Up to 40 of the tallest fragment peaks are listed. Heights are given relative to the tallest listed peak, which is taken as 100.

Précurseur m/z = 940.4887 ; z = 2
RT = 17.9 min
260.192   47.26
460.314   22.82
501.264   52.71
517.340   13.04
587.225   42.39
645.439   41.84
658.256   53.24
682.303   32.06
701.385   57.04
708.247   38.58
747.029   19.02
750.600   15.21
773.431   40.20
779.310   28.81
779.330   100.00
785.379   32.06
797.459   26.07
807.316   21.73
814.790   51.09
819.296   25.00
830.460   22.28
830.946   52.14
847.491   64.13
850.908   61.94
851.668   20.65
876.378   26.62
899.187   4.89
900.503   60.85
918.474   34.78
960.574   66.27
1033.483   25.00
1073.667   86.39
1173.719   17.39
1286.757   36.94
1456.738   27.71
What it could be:
#1 GYDEENVIISDKGTVIK [0.99]
Calculated monoisotopic mass: 1878.9575 Da | Precursor error: +2.9 ppm | Intensity explained: 32% | Bonds covered: 9 of 16 | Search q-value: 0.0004 | Precursor neutral mass: 1878.963 Da
Peak assignments: [(1073.67, "y10"), (960.57, "y9"), (847.49, "y8"), (645.44, "y6"), (708.25, "b6"), (1286.76, "y12"), (1033.48, "b9"), (460.31, "y4"), (830.46, "y15^2+"), (807.32, "b7"), (517.34, "y5")]

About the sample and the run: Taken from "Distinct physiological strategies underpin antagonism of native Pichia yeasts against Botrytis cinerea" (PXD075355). The study's record names Pichia kudriavzevii and Pichia kluyveri. Conditions of this sample: material: cells from culture; treatment: mono-culture. The proteins underwent trypsin digestion. Instrument | timsTOF Pro.